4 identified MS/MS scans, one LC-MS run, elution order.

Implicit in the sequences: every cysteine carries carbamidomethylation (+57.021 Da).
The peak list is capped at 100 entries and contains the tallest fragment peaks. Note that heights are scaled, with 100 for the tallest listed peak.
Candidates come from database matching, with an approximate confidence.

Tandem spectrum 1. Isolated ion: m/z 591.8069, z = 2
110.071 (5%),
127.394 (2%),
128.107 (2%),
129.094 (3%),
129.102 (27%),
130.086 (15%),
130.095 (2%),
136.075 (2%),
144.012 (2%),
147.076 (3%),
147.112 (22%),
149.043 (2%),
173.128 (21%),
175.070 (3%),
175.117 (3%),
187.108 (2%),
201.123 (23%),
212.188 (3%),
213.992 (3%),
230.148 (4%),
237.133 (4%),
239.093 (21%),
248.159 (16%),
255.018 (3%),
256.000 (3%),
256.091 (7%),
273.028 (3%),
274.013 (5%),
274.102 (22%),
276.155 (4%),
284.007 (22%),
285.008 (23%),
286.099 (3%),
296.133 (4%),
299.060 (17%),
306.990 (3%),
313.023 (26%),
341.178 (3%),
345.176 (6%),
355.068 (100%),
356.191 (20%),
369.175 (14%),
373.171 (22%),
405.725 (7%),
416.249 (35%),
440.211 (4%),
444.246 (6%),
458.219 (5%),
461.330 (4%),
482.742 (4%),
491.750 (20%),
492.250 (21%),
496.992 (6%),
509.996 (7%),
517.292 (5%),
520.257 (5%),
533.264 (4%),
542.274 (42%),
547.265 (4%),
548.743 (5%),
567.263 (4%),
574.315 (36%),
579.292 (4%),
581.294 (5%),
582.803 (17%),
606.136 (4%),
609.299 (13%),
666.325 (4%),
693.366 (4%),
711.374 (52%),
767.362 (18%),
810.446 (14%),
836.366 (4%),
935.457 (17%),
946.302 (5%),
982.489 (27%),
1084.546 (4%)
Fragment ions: 711.374 y7; 542.274 y11^2; 574.315 y6; 416.249 y4; 982.489 y10; 129.102 y1-H2O; 201.123 b2; 147.112 y1; 373.171 b4; 274.102 int TGD; 173.128 a2; 492.250 y10^2 iso1; 491.750 y10^2; 356.191 y7^2; 767.362 b8; 582.803 precursor-H2O^2; 935.457 b10; 248.159 y2; 130.086 y1-NH3; 810.446 y8; 609.299 b6; 405.725 y8^2; 256.091 int TGD-H2O; 345.176 a4; 110.071 imm(H); 517.292 y5; 693.366 y7-H2O; 666.325 b7; 296.133 int HGT; 237.133 int VH; 482.742 y10-H2O^2; 533.264 y11-H2O^2; 230.148 a3
Candidate peptides: {"VTGDVHGTPATK": 0.99}
Mass error: -4.1 ppm; Matched intensity: 61%; Species: Homo sapiens

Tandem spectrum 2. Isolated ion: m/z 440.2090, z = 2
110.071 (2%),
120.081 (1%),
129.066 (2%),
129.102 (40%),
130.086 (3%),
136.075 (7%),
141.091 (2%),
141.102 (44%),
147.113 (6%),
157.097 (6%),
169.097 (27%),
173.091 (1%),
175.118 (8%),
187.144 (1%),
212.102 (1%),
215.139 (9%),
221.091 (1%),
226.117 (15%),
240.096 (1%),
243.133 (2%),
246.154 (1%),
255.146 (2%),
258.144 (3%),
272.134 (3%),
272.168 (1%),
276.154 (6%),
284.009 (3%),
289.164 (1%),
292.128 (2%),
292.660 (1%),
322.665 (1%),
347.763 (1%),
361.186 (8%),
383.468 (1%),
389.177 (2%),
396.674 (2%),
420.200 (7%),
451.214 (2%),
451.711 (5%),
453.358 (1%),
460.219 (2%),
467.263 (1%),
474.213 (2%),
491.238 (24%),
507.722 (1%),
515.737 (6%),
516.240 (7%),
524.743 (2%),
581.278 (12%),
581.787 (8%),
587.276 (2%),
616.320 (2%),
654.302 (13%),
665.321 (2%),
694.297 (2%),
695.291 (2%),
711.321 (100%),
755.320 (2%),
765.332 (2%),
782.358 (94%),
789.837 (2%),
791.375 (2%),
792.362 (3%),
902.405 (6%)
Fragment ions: 711.321 y6; 782.358 y7; 141.102 a2; 169.097 b2; 491.238 y4; 226.117 b3; 654.302 y5; 361.186 a4; 175.118 y1; 420.200 y3; 136.075 imm(Y); 272.134 y2-NH3; 694.297 y6-NH3; 292.128 int AGY; 460.219 b5; 129.066 int AG; 765.332 y7-NH3; 474.213 y4-NH3; 389.177 b4; 289.164 y2; 221.091 int GY
Candidate peptides: {"PAGYAMNR": 0.99}
Mass error: -3.9 ppm; Matched intensity: 69%; Species: Homo sapiens

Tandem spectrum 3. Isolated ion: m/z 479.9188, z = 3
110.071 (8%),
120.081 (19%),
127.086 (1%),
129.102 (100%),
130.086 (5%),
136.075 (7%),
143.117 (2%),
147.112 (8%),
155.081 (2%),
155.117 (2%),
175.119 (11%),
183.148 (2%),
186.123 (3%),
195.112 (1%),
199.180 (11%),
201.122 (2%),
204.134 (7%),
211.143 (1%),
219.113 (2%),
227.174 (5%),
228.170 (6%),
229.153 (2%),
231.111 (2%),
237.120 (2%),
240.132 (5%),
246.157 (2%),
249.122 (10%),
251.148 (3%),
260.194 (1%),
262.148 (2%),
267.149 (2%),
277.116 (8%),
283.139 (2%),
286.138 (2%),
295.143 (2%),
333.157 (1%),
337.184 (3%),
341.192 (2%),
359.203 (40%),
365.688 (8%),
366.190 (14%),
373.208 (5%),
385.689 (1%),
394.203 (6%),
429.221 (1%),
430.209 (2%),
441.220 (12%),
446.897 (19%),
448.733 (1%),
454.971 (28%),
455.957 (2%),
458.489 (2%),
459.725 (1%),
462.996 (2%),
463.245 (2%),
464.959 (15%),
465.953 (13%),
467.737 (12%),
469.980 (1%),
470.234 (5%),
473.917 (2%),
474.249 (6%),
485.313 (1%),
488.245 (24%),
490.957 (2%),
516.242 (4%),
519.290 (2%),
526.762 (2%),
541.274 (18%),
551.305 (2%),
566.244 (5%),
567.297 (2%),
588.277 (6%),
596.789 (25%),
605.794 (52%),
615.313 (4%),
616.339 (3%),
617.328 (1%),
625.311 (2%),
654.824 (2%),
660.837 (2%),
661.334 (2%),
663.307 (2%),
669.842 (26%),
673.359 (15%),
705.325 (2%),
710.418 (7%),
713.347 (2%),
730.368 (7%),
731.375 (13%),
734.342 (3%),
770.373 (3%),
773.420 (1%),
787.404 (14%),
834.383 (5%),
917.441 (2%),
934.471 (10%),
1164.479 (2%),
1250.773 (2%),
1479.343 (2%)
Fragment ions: 605.794 y10^2; 359.203 y3; 669.842 y11^2; 596.789 y10-H2O^2; 488.245 y4; 446.897 y11^3; 120.081 imm(F); 541.274 y9^2; 673.359 y6; 787.404 y7; 467.737 y8^2; 175.119 y1; 249.122 int EF-CO; 934.471 y8; 277.116 int EF; 228.170 b2; 394.203 y7^2; 474.249 precursor-NH3^3; 470.234 y4-H2O; 770.373 y7-NH3; 616.339 y5; 186.123 int GK; 337.184 y6^2; 661.334 y11-NH3^2; 660.837 y11-H2O^2; 917.441 y8-NH3; 295.143 int FF; 267.149 int FF-CO; 473.917 precursor-H2O^3; 341.192 y3-H2O; 262.148 y2; 385.689 y7-NH3^2; 211.143 b2-NH3
Candidate peptides: {"VKEFFNGKEPSR": 0.99}
Mass error: -4.6 ppm; Matched intensity: 48%; Species: Homo sapiens

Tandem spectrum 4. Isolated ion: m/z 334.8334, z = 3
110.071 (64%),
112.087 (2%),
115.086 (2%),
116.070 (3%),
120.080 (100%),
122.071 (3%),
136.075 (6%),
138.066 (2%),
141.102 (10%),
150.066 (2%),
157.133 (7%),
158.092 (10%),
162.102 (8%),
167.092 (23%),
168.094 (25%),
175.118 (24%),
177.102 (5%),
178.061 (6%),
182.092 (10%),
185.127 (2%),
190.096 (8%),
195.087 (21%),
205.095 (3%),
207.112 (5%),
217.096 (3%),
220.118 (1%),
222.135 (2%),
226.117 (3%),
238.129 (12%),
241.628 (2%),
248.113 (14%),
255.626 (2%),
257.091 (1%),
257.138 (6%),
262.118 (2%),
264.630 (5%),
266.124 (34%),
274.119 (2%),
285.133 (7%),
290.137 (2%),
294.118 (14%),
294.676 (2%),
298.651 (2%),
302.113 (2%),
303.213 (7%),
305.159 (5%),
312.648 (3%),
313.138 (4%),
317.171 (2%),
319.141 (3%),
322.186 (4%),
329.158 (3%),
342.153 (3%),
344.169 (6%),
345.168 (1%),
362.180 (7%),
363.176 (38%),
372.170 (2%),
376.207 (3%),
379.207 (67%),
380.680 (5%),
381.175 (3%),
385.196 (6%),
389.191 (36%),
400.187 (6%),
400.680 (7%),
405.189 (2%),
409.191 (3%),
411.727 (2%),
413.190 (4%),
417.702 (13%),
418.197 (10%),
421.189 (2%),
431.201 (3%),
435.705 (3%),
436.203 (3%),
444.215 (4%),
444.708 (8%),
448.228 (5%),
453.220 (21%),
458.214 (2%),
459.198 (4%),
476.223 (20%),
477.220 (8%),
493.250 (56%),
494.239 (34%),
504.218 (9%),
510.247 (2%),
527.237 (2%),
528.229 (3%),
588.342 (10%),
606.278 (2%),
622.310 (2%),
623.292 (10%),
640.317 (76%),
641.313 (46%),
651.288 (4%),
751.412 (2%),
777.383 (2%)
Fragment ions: 120.080 imm(F); 640.317 y5; 379.207 y3; 110.071 imm(H); 493.250 y4; 363.176 b4; 389.191 y6^2; 266.124 int AGH; 175.118 y1; 167.092 int GH-CO; 453.220 y8^2; 195.087 int GH; 476.223 y4-NH3; 417.702 y7^2; 182.092 b4^2; 158.092 y1-NH3; 623.292 y5-NH3; 141.102 a2; 444.708 y8-NH3^2; 362.180 y3-NH3; 285.133 int HF; 257.138 int HF-CO; 305.159 y2-NH3; 177.102 int GF-CO; 380.680 y6-NH3^2; 413.190 int AGHF; 322.186 y2; 409.191 y7-NH3^2; 226.117 b3; 329.158 precursor-NH3^3; 342.153 int GHF; 205.095 int GF; 319.141 int FNG; 312.648 b6^2; 262.118 int FN; 112.087 imm(R-NH3); 777.383 y6; 255.626 b5^2; 606.278 b6-H2O; 510.247 b5; 345.168 b4-H2O
Candidate peptides: {"PAGHFNGFR": 0.99}
Mass error: -4.8 ppm; Matched intensity: 67%; Species: Homo sapiens

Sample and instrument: This sample is of Homo sapiens origin. Fragmentation = HCD.